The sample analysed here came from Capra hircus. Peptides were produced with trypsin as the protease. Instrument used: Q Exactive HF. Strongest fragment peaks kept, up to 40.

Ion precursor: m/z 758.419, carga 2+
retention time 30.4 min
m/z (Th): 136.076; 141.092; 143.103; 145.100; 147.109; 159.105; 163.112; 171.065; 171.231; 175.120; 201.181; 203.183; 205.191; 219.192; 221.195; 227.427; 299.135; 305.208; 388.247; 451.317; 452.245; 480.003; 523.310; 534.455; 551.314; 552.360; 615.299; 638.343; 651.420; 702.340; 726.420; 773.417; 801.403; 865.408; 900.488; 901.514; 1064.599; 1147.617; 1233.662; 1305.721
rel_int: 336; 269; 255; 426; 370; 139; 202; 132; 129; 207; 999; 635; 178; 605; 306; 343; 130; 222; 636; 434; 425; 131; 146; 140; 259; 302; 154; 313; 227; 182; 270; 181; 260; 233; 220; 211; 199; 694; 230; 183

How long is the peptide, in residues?
Number of residues: 7.

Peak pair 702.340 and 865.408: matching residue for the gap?
The interval measures 163.068 and matches tyrosine (Y), residue mass 163.063.

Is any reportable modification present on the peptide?
Yes. The peptide carries the following: an iTRAQ 8-plex tag on the N-terminus, oxidation on M1 and an iTRAQ 8-plex tag on K7.

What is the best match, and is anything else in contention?
[+304.2054]-M[+15.9949]YSYVTK[+304.2054]
Confidence: 0.99

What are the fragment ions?
451.317	y1
552.360	y2
651.420	y3
901.514	y5
1064.599	y6
452.245	b1
615.299	b2
702.340	b3
865.408	b4
551.314	b2-CH4SO
638.343	b3-CH4SO
801.403	b4-CH4SO
726.420	p-CH4SO++
136.076	imm(Y)
305.208	cleaved tag

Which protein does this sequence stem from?
S-formylglutathione hydrolase (ESD, A0A452FIG7), residues 120 to 126; the same sequence is also encoded elsewhere (other genes: 1).

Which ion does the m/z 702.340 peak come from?
The peak at m/z 702.340 comes from b3, that is, the first 3 residues (MYS), charge 1+.